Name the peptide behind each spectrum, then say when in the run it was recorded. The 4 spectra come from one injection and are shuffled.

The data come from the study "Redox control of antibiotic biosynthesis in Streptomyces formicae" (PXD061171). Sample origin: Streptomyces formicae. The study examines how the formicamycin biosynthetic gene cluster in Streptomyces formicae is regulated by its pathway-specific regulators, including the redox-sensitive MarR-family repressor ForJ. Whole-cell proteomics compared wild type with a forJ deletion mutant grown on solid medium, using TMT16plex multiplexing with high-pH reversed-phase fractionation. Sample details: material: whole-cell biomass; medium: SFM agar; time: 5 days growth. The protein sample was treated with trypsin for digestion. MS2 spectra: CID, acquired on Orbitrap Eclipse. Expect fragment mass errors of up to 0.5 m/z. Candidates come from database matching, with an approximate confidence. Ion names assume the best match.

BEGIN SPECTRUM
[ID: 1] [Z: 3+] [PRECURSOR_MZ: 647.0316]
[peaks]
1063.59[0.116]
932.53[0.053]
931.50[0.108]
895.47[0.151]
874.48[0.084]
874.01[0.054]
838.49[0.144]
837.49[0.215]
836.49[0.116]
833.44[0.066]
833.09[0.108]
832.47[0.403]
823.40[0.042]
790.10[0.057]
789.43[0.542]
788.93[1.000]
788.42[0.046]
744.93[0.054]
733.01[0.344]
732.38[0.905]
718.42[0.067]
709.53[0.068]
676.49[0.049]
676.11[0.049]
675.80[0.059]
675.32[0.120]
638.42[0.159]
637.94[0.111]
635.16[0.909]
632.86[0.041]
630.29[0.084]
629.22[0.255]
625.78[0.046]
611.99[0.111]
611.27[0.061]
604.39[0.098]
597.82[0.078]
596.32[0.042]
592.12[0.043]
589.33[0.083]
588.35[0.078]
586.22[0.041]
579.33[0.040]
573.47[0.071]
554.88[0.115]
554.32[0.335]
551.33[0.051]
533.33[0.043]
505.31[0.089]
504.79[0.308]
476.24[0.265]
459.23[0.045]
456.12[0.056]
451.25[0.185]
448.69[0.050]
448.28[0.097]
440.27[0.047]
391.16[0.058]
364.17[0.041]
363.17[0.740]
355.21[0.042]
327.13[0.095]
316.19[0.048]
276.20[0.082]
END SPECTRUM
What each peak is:
y2 +TR 276.20
y3 +S 363.17
y4 +I 476.24
y5 +I 589.33
y8 +VDQ 931.50
y10 2+ +GL 551.33
y11 2+ +Y 632.86
b3 +(+304.21)-DAL 604.39
b4 +A 675.32
b6 +YG 895.47
b6 2+ 448.28
b7 2+ +L 504.79
b8 2+ +V 554.32
b9 2+ +D 611.99
b11 2+ +QI 732.38
b12 2+ +I 788.93
y4-NH3 459.23
b13-H2O 2+ 823.40
b14-H2O 2+ 874.01
y7 or b13 2+ 832.47
y3 iso1 364.17
y8 iso1 932.53
Candidates: {"(+304.21)-DALAYGLVDQIISTR": 0.99}
Retention time: 99.7 min

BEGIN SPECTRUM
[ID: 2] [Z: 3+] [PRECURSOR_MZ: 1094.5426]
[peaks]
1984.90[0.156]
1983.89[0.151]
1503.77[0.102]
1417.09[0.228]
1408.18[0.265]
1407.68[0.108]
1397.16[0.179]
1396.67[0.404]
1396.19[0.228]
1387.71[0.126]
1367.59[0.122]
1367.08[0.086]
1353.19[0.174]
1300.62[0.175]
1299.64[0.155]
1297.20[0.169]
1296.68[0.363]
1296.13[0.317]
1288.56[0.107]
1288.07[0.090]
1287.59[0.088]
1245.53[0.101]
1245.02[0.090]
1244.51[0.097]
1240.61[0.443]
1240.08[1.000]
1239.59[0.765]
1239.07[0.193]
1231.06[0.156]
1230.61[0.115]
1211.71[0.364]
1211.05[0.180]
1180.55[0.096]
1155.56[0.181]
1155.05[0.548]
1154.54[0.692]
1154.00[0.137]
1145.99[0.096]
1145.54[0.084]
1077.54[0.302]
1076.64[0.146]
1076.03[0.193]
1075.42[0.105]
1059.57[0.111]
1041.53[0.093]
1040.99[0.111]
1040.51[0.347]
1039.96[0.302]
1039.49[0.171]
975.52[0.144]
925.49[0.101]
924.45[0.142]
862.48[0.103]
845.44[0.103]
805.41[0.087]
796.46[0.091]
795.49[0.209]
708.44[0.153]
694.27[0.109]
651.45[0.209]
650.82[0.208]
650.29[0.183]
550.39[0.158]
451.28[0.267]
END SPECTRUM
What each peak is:
y1 +K(+304.21) 451.28
y2 +V 550.39
y3 +T 651.45
y4 +G 708.44
y5 +S 795.49
y6 +E 924.45
y9 +PYD 1299.64
y9 2+ 650.29
y16 2+ 1039.96
y17 2+ +A 1075.42
y19 2+ +TG 1154.54
y20 2+ +I 1211.05
y21 2+ +G 1239.59
y22 2+ +L 1296.13
y24 2+ +SL 1396.19
b7 805.41
b8 +G 862.48
b9 +I 975.52
b10 +T 1076.64
b20 2+ 1040.51
b24 2+ 1288.07
b26 2+ +GT 1367.08
b8-NH3 845.44
b10-NH3 1059.57
b23 2+ or b13-NH3 1244.51
y5 iso1 796.46
y6 iso1 925.49
Candidates: {"NYDVSLLGITGAGTDRDFSPYDESGTVK(+304.21)": 0.99}
Retention time: 83.9 min

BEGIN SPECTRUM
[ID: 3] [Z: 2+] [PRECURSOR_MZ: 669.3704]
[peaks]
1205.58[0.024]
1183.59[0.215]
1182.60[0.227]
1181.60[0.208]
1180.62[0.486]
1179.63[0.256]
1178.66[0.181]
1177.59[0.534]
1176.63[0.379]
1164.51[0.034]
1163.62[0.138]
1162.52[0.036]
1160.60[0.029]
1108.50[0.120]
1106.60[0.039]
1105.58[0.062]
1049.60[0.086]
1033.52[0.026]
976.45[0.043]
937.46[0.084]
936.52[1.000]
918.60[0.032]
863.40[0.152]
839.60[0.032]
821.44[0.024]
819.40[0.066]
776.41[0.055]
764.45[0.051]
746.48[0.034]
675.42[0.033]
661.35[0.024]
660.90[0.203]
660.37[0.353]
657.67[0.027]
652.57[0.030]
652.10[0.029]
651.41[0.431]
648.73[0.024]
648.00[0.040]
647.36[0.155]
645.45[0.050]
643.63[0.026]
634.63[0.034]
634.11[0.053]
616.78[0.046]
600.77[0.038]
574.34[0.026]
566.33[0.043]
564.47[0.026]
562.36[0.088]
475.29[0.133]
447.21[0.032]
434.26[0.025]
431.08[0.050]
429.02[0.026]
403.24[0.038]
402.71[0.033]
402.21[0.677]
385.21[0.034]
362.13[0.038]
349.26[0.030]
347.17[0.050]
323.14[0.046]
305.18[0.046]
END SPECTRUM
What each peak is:
y3 +LNR 402.21
y5 +GD 574.34
y6 +T 675.42
y7 +T 776.41
y8 +S 863.40
y9 +I 976.45
b1 +(+304.21)-G 362.13
b2 +I 475.29
b3 +S 562.36
b5 +TT 764.45
b6 +G 821.44
b7 +D 936.52
b8 +L 1049.60
b9 +N 1163.62
y3-NH3 385.21
b4-H2O 645.45
b5-H2O 746.48
prec-H2O 2+ 660.37
b7 iso1 937.46
b9 iso1 1164.51
Candidates: {"(+304.21)-GISTTGDLNR": 0.99}
Retention time: 47.5 min

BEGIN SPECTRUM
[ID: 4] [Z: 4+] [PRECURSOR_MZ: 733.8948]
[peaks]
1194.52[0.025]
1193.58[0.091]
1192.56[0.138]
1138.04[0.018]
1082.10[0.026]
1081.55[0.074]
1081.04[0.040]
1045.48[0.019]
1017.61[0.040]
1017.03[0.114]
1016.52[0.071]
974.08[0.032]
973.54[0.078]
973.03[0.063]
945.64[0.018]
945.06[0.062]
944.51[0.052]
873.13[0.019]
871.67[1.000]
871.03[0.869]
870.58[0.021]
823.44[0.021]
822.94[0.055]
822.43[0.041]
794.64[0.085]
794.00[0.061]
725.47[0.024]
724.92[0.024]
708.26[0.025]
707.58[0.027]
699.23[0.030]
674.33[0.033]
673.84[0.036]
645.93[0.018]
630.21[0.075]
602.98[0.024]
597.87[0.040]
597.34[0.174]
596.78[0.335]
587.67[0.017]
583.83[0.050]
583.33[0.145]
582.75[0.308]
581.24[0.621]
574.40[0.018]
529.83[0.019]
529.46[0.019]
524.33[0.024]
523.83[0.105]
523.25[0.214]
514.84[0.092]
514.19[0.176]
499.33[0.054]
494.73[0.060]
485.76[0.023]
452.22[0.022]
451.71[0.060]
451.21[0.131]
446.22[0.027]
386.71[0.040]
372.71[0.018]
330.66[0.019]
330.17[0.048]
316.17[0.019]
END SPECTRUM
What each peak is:
y4 446.22
y8 2+ 602.98
y12 2+ 794.00
y13 2+ +G 822.43
y14 2+ +P 871.03
y14 3+ 581.24
y15 2+ +F 944.51
y16 2+ +G 973.03
y17 2+ +S 1017.03
y18 2+ +E 1081.04
b2 +(+304.21)-GH 499.33
b3 2+ +C(+57.02) 330.17
b4 2+ +L 386.71
b5 2+ +E 451.21
b6 2+ +S 494.73
b7 +G 1045.48
b7 2+ 523.25
b8 +F 1192.56
b8 2+ 596.78
b10 2+ +PG 673.84
b8 iso1 1193.58
Candidates: {"(+304.21)-GHC(+57.02)LESGFPGPGEVLVNK(+304.21)PSSR": 0.99}
Retention time: 68.2 min